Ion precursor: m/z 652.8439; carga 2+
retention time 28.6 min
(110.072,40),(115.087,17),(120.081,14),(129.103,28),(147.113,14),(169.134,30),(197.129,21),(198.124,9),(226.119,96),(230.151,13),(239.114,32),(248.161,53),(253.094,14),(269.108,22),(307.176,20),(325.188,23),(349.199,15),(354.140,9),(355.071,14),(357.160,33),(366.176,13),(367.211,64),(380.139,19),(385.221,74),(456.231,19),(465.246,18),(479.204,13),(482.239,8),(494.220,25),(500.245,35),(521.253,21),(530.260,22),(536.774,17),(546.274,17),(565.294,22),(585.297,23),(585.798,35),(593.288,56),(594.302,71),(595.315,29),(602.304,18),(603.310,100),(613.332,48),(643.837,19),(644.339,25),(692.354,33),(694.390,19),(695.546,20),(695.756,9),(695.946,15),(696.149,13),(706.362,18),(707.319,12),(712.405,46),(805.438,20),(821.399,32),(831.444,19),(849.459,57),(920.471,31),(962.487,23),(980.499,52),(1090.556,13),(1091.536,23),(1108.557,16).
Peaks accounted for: {"110.07": "imm. H", "129.10": "y1-H2O", "147.11": "y1", "169.13": "a2", "197.13": "b2", "198.12": "internal PQ-CO", "226.12": "internal PQ", "230.15": "y2-H2O", "239.11": "internal HT", "248.16": "y2", "253.09": "internal DH", "269.11": "internal MH", "307.18": "b3-H2O", "325.19": "b3", "354.14": "internal DHT", "357.16": "internal PQM", "366.18": "internal IDH", "367.21": "y3-H2O", "385.22": "y3", "456.23": "b4", "465.25": "internal HVID", "482.24": "y4-H2O", "494.22": "internal PQMH", "500.25": "y4", "546.27": "y9-NH3++", "565.29": "a5", "593.29": "b5", "594.30": "y10-H2O++", "603.31": "y10++", "613.33": "y5", "643.84": "parent-H2O++", "644.34": "parent-H2O++ 13C", "692.35": "b6", "694.39": "y6-H2O", "712.41": "y6", "805.44": "b7", "831.44": "y7-H2O", "849.46": "y7", "920.47": "b8", "962.49": "y8-H2O", "980.50": "y8", "1090.56": "y9-H2O", "1091.54": "y9-NH3", "1108.56": "y9"}
Sequence: VPQMHVIDHTK (prob. 99%)
Modified residues: none | Elemental formula: C57H93N17O16S | Monoisotopic mass: 1303.6707 Da | Precursor mass error: +2.0 ppm | Cleavages seen: 10 of 10 | Species: Homo sapiens | Order not shown by the fragments: none

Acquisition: Taxon: Homo sapiens. The fragments were produced by HCD.